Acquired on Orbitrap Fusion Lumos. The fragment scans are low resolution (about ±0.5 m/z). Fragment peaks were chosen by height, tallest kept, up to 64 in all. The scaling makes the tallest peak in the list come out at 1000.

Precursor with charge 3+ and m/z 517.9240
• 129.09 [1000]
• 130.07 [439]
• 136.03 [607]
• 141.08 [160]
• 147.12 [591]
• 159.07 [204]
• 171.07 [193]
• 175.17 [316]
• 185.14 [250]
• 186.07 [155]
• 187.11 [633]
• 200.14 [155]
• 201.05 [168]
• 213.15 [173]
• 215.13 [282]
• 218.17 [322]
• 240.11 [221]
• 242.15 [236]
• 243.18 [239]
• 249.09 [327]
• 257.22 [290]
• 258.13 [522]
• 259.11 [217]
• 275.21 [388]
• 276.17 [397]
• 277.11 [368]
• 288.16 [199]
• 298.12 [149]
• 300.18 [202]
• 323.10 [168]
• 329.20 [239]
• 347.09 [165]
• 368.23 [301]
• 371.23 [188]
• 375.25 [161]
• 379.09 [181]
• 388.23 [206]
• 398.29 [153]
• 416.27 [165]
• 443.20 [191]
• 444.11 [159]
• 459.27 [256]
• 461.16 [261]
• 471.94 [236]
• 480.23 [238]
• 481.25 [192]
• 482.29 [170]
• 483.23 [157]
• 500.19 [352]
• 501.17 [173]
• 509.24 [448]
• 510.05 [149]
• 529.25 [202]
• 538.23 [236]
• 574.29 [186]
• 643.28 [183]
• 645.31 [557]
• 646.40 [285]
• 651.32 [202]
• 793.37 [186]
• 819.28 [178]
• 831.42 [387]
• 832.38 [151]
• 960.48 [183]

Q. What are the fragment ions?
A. y1 +K 147.12, y2 +K 275.21, y3 +L 388.23, y4 +A 459.27, y6 +GE 645.31, y8 +GE 831.42, y8 2+ 416.27, y9 +E 960.48, y1-H2O 129.09, y2-H2O 257.22, y3-NH3 371.23, b4-H2O 461.16, b5-H2O 574.29, b10-H2O 2+ 538.23, a2 249.09, y6 isotope 646.40, y8 isotope 832.38

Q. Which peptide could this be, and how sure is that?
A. M[Oxidation]ETTIEGEGEALKK - 99%

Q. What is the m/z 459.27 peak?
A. The peak at m/z 459.27 is assigned to y4, which represents the last 4 residues (ALKK), charge 1+.

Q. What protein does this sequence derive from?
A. Cordon-bleu protein-like 1 (Cobll1, Q3UMF0), residues 622 to 635.

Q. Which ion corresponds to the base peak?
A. m/z 129.09: y1-H2O, the last residue (K), charge 1+ after loss of water.

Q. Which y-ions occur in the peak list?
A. y1, y2, y3, y4, y6, y8 and y9.